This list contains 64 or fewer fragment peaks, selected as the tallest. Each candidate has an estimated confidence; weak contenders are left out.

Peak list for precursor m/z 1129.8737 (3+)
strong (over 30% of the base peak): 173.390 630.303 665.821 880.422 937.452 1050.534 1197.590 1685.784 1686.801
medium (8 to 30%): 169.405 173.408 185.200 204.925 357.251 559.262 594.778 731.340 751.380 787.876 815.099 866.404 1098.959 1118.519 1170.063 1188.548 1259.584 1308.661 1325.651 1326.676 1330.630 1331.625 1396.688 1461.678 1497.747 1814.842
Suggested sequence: LPNEVSYDQAAAAMLQGMTAQFLADSC[+57.0215]FPLK, probability 85%; or PLNEVSYDQAAAAMLQGMTAQFLADSC[+57.0215]FPLK, probability 5%
Two adjacent residues could be the other way round.
PTMs: carbamidomethylation on C27; Molecular formula: C149H231N37O47S3; Precursor mass error: +0.2 ppm; Matched intensity: 48%; Species: Ferrimicrobium acidiphilum; Order not fixed by the main ion series: L1-A11, L15-Q16, G17-M18, S26-F28, P29-K31
Interpreted peaks, taking the likeliest candidate: 357.251: y3 | 751.380: y6 | 866.404: y7 | 937.452: y8 | 1050.534: y9 | 1188.548: b11 | 1197.590: y10 | 1259.584: b12 | 1325.651: y11 | 1330.630: b13 | 1331.625: b13+i | 1396.688: y12 | 1461.678: b14 | 1497.747: y13 | 1685.784: y15 | 1686.801: y15+i

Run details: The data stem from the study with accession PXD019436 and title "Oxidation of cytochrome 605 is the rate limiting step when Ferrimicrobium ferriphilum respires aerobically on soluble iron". Sample organism: Ferrimicrobium acidiphilum DSM 19497. Conditions of this sample: run type: fraction series; strain: DSM 19497; material: cells; fraction: basic reverse phase fraction 05. Proteolytic enzyme: trypsin. Spectra were recorded on Orbitrap Fusion using HCD fragmentation.